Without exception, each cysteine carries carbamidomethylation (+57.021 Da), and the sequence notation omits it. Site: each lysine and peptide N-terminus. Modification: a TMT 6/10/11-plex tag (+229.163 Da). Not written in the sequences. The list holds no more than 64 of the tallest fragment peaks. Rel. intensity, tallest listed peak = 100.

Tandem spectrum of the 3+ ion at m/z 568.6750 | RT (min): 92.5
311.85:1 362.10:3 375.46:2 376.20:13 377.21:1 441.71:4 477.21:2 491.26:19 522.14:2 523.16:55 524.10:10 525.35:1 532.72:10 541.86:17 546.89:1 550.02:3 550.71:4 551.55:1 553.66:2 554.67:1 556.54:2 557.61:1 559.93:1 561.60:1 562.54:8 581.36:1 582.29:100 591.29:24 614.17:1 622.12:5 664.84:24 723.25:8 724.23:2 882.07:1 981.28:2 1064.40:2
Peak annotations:
376.20  y1 +K
523.16  y2 +F
622.12  y3 +V
723.25  y4 +T
362.10  y4(2+)
441.71  b6(2+)
981.28  b7 +V
491.26  b7(2+)
541.86  b8(2+) +T
591.29  b9(2+) +V
664.84  b10(2+) +F
532.72  b8-H2O(2+)
582.29  b9-H2O(2+)
562.54  precursor-H2O(3+)
377.21  y1 isotope
524.10  y2 isotope
724.23  y4 isotope
ID: VPVQNDVTVFK
Certainty: confident
Could also be: nothing close
Chemical formula: C73[13C]8H132N16[15N]2O21
Precursor mass error: +0.5 ppm
Intensity explained: 91%
Cleavages seen: 5 of 10
Protein: 480-kDa ankyrinG (Ank3, W6PPR4)
Location: 2769-2779
Measured neutral mass: 1703.003 Da
Order not fixed by the main ion series: V1-D6

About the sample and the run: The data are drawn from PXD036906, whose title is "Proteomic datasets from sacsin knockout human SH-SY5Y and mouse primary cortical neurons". Origin (species): Mus musculus. Digestion protease: trypsin. Fragmentation technique: CID. MS2 resolution: low (0.5 m/z tolerance).